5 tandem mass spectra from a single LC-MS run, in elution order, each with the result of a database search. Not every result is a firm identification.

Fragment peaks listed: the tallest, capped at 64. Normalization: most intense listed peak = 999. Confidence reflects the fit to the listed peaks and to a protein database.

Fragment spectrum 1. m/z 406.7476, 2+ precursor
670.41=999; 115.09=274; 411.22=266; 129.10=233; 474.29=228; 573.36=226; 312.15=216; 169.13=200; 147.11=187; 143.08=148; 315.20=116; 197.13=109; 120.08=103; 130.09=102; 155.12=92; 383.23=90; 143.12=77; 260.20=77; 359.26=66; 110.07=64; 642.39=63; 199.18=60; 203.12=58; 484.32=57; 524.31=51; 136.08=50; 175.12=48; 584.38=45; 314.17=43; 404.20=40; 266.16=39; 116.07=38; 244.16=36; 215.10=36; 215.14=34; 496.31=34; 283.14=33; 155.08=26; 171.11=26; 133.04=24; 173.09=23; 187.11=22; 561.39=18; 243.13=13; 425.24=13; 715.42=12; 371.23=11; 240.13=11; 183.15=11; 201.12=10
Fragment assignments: [(115.09, "a2"), (129.10, "y1-H2O"), (130.09, "y1-NH3"), (143.08, "b2"), (147.11, "y1"), (169.13, "internal-PV-CO"), (187.11, "internal-VD-CO"), (197.13, "internal-PV"), (215.10, "internal-VD"), (240.13, "b3"), (260.20, "y2"), (312.15, "internal-PVD"), (314.17, "internal-VDV"), (359.26, "y3"), (371.23, "y7++"), (411.22, "internal-PVDV"), (474.29, "y4"), (524.31, "internal-PVDVL"), (573.36, "y5"), (670.41, "y6")]
Possible identities: {"AAPVDVLK": "99%"}

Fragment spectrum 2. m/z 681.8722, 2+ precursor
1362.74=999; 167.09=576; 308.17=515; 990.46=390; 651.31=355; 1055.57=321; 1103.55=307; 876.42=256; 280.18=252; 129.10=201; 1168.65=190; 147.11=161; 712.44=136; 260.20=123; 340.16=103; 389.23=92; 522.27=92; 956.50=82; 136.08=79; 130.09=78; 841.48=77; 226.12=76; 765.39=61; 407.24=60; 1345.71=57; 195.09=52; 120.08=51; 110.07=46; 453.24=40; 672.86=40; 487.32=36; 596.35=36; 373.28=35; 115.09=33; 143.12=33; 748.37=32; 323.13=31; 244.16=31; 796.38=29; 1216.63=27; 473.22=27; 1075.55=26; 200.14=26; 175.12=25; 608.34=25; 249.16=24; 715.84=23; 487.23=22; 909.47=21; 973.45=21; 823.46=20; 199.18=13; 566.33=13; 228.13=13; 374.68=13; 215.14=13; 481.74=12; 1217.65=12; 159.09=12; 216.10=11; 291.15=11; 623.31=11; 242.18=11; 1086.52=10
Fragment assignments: [(110.07, "immonium H"), (129.10, "y1-H2O"), (130.09, "y1-NH3"), (147.11, "y1"), (167.09, "a1"), (200.14, "internal-NL-CO"), (226.12, "internal-PQ"), (228.13, "internal-NL"), (242.18, "y2-H2O"), (260.20, "y2"), (280.18, "a2"), (308.17, "b2"), (340.16, "internal-PQN"), (373.28, "y3"), (374.68, "b6++"), (389.23, "b3-H2O"), (407.24, "b3"), (453.24, "internal-PQNL"), (487.23, "b8-NH3++"), (487.32, "y4"), (522.27, "b4"), (566.33, "internal-PQNLI"), (623.31, "a5"), (651.31, "b5"), (672.86, "precursor-H2O++"), (712.44, "y6"), (748.37, "b6"), (823.46, "y7-H2O"), (841.48, "y7"), (876.42, "b7"), (956.50, "y8"), (990.46, "b8"), (1055.57, "y9"), (1075.55, "a9"), (1086.52, "b9-NH3"), (1103.55, "b9"), (1168.65, "y10"), (1216.63, "b10"), (1362.74, "precursor")]
Possible identities: {"H[+57.0215]LVDEPQNLIK": "75%", "[+57.0215]-HLVDEPQNLIK": "15%"}

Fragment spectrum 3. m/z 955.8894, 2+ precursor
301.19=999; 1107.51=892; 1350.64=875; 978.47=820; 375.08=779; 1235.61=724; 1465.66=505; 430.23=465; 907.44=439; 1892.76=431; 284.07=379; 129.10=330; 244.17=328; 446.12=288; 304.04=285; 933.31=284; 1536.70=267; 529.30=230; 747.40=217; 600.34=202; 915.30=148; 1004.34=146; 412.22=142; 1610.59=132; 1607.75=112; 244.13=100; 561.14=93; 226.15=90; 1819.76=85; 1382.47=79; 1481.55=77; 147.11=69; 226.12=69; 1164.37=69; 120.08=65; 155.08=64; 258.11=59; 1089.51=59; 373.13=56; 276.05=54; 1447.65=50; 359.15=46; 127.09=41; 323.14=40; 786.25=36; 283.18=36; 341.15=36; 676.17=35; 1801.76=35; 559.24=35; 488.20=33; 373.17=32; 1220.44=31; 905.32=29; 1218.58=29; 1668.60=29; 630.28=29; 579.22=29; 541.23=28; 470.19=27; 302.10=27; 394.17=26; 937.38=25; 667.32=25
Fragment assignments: [(120.08, "immonium F"), (127.09, "internal-GP-CO"), (129.10, "y1-H2O"), (147.11, "y1"), (155.08, "internal-GP"), (226.15, "y2-H2O"), (244.13, "internal-DK"), (244.17, "y2"), (258.11, "internal-AAD"), (276.05, "a2"), (283.18, "y3-H2O"), (301.19, "y3"), (302.10, "internal-ADD"), (304.04, "b2"), (359.15, "internal-DDK"), (373.13, "internal-AADD"), (373.17, "internal-DKE"), (375.08, "b3"), (412.22, "y4-H2O"), (430.23, "y4"), (446.12, "b4"), (488.20, "internal-DDKE"), (529.30, "y5"), (561.14, "b5"), (600.34, "y6"), (676.17, "b6"), (747.40, "y7"), (786.25, "b7-H2O"), (905.32, "a8"), (907.44, "y8"), (915.30, "b8-H2O"), (933.31, "b8"), (978.47, "y9"), (1004.34, "b9"), (1089.51, "y10-H2O"), (1107.51, "y10"), (1164.37, "b10"), (1218.58, "y11-NH3"), (1235.61, "y11"), (1350.64, "y12"), (1382.47, "b12"), (1447.65, "y13-H2O"), (1465.66, "y13"), (1481.55, "b13"), (1536.70, "y14"), (1607.75, "y15"), (1610.59, "b14")]
Possible identities: {"C[+39.9949]C[+57.0215]AADDKEAC[+57.0215]FAVEGPK": "90%"}

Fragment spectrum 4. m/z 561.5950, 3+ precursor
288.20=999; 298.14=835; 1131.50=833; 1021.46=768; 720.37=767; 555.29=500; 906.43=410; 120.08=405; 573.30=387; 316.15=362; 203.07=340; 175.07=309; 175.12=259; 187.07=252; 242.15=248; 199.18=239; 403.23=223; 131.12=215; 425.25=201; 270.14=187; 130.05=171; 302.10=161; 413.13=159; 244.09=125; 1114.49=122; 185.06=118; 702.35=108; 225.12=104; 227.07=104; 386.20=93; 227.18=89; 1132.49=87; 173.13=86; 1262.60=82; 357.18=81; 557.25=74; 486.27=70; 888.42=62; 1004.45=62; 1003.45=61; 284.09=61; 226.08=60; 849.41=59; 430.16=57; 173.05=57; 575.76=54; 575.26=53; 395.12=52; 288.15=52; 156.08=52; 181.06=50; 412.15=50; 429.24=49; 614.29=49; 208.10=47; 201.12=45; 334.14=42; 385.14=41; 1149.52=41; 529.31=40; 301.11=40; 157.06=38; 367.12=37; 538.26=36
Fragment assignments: none
Possible identities: not identified

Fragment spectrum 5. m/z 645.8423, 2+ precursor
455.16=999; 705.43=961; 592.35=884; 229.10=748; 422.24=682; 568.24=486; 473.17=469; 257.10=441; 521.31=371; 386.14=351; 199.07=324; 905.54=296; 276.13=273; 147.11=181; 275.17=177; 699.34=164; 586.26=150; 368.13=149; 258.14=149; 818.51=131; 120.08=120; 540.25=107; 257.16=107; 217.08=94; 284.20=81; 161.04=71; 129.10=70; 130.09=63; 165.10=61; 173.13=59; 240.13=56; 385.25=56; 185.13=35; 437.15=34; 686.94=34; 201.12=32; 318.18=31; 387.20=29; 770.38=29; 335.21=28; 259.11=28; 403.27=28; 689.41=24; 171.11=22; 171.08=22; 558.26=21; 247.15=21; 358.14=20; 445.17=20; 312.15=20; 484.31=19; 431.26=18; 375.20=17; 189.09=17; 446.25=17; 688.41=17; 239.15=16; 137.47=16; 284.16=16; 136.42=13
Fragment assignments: [(120.08, "immonium F"), (129.10, "y1-H2O"), (130.09, "y1-NH3"), (147.11, "y1"), (171.11, "internal-AV"), (173.13, "internal-SL-CO"), (185.13, "internal-IA"), (189.09, "internal-ES-CO"), (199.07, "internal-ES-H2O"), (201.12, "internal-SL"), (217.08, "internal-ES"), (229.10, "a2"), (247.15, "internal-VF"), (257.10, "b2"), (257.16, "y2-H2O"), (258.14, "y2-NH3"), (275.17, "y2"), (276.13, "internal-FQ"), (284.20, "internal-IAV"), (318.18, "internal-AVF"), (358.14, "a3"), (368.13, "b3-H2O"), (375.20, "internal-VFQ"), (385.25, "internal-SLIA"), (386.14, "b3"), (422.24, "y3"), (431.26, "internal-IAVF"), (445.17, "a4"), (455.16, "b4-H2O"), (473.17, "b4"), (521.31, "y4"), (558.26, "a5"), (568.24, "b5-H2O"), (586.26, "b5"), (592.35, "y5"), (688.41, "y6-NH3"), (699.34, "b6"), (705.43, "y6"), (770.38, "b7"), (818.51, "y7"), (905.54, "y8")]
Possible identities: {"C[+39.9949]IESLIAVFQK": "75%", "none of these": "25%"}

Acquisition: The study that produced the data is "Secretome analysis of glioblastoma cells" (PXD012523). Sample from Homo sapiens. Recorded for this sample: strain: LN308 glioblastoma cell line; material: conditioned medium (secretome); medium: serum-free DMEM; extract: ethanol-precipitated proteins, tryptic digest. Digestion was done with trypsin. Instrument of acquisition: Q Exactive.